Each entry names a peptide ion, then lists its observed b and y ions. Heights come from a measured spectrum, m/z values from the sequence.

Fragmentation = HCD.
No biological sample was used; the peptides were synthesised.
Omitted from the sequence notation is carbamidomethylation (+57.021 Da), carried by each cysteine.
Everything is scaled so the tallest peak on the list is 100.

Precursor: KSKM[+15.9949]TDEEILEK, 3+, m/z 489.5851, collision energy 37
147.113; 100% y1
216.134; 40% b2
246.136; 1% b4++
251.665; 3% y4++
276.155; 79% y2
296.660; 2% b5++
344.229; 9% b3
354.173; 21% b6++
389.239; 95% y3
418.695; 3% b7++
483.216; 22% b8++
491.265; 4% b4
502.324; 51% y4
539.758; 9% b9++
592.312; 7% b5
596.300; 1% b10++
626.310; 9% y10++
631.366; 31% y5
660.821; 4% b11++
669.826; 7% y11++
707.339; 6% b6
760.409; 24% y6
836.382; 4% b7
875.436; 15% y7
965.424; 17% b8
976.483; 13% y8
1078.509; 9% b9
1123.519; 6% y9

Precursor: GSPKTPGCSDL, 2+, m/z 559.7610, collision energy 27
132.102; 6% y1
145.061; 8% b2
242.114; 1% b3
247.129; 10% y2
334.161; 4% y3
370.208; 2% b4
393.184; 1% b8++
436.700; 1% b9++
471.256; 7% b5
487.734; 100% y9++
494.214; 3% b10++
531.250; 1% y10++
568.309; 1% b6
625.330; 2% b7
648.266; 15% y6
749.313; 6% y7
785.361; 5% b8
872.393; 5% b9
877.408; 4% y8
974.461; 16% y9
987.420; 11% b10

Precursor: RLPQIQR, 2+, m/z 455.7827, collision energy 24
175.119; 91% y1
270.192; 32% b2
303.178; 5% y2
304.698; 12% b5++
321.190; 23% y5++
368.727; 11% b6++
495.304; 36% b4
608.388; 52% b5
641.373; 78% y5
736.446; 100% b6
754.457; 76% y6

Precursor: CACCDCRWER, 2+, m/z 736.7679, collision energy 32
175.119; 100% y1
232.075; 30% b2
304.162; 11% y2
392.106; 35% b3
403.690; 93% y5++
490.241; 21% y3
649.712; 16% b9++
667.163; 19% b5
806.373; 29% y5
983.295; 14% b7
1298.417; 41% b9